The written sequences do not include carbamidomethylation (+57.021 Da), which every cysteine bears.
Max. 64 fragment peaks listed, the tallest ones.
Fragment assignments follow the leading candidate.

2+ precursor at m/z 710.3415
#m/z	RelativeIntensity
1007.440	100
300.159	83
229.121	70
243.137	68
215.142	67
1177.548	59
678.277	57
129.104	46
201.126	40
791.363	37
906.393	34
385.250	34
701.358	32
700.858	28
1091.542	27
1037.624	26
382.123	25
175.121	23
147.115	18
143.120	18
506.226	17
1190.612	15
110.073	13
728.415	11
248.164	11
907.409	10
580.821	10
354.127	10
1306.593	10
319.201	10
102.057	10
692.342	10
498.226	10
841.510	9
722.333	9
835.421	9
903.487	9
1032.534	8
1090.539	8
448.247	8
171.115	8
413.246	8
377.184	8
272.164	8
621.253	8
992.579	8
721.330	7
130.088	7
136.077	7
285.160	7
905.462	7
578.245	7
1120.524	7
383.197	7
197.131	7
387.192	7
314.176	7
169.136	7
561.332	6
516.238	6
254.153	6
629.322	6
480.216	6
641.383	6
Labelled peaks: y1 (175.121), y3 (377.184), y4 (506.226), y5 (621.253), y6 (678.277), y7 (791.363), y8 (906.393), y9 (1007.440), y10 (1120.524), y11 (1177.548), y12 (1306.593), b2 (243.137), b3 (300.159), b4 (413.246), b6 (629.322), a2 (215.142), a3 (272.164), a4 (385.250), int GI-CO (143.120), int GI (171.115), int DL-CO (201.126), int DL (229.121), int GITD (387.192), E immonium (102.057)
Best candidate: IEGITDLGDESDR [99%]
Elemental formula: C57H94N16O26; Cleavages seen: 11 of 12; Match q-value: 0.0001; Species: Carnobacterium maltaromaticum; Precursor neutral mass: 1418.668 Da; Order not fixed by the main ion series: S11-D12

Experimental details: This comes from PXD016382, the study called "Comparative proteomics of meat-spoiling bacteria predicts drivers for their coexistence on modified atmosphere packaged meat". Conditions of this sample: material: bacterial cells; medium: meat simulation medium; time: exponential growth phase. The sample was digested using trypsin. Run on Q Exactive HF-X, fragmented with HCD.